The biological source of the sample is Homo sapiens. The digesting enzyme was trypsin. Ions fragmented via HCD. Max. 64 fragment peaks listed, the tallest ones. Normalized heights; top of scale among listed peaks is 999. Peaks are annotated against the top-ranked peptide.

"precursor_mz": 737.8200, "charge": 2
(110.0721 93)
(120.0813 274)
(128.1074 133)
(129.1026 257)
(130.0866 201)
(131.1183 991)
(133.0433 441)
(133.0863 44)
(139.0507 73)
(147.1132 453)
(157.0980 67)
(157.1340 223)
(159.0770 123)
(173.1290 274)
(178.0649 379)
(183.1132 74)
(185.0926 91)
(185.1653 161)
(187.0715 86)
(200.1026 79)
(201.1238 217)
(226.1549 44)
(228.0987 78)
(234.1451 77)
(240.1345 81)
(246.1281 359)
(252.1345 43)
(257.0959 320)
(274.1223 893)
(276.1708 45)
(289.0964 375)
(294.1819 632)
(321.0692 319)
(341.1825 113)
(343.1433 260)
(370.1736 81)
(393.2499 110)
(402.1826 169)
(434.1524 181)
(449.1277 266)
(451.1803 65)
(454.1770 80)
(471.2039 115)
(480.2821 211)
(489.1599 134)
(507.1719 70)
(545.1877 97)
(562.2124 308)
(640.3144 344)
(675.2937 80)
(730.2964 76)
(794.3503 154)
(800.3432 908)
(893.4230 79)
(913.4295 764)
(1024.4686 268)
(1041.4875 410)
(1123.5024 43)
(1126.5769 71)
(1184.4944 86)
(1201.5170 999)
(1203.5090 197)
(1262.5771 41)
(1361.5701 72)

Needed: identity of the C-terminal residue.
K = lysine.

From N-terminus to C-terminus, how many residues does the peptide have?
11 residues long.

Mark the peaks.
{"147.1132": "y1", "294.1819": "y2", "393.2499": "y3", "480.2821": "y4", "640.3144": "y5", "800.3432": "y6", "913.4295": "y7", "1041.4875": "y8", "1201.5170": "y9", "274.1223": "b2", "434.1524": "b3", "562.2124": "b4", "675.2937": "b5", "129.1026": "y1-H2O", "130.0866": "y1-NH3", "276.1708": "y2-H2O", "1024.4686": "y8-NH3", "1184.4944": "y9-NH3", "545.1877": "b4-NH3", "246.1281": "a2", "289.0964": "internal C[+57.0215]Q", "321.0692": "internal C[+57.0215]C[+57.0215]", "402.1826": "internal C[+57.0215]QL", "449.1277": "internal C[+57.0215]C[+57.0215]Q", "507.1719": "internal C[+57.0215]C[+57.0215]SV", "120.0813": "imm(F)", "133.0433": "imm(C(cam))"}

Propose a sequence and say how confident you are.
LC[+57.0215]C[+57.0215]QLC[+57.0215]C[+57.0215]SVFK [firm, 99%]

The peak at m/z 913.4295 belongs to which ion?
Assignment for m/z 913.4295: y7, i.e. the last 7 residues (LCCSVFK), charge 1+.

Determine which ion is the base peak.
m/z 1201.5170: y9, the last 9 residues (CQLCCSVFK), charge 1+.

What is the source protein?
E3 ubiquitin-protein ligase TRAF7 (TRAF7, Q6Q0C0), residues 129 to 139.

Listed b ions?
b2, b3, b4 and b5.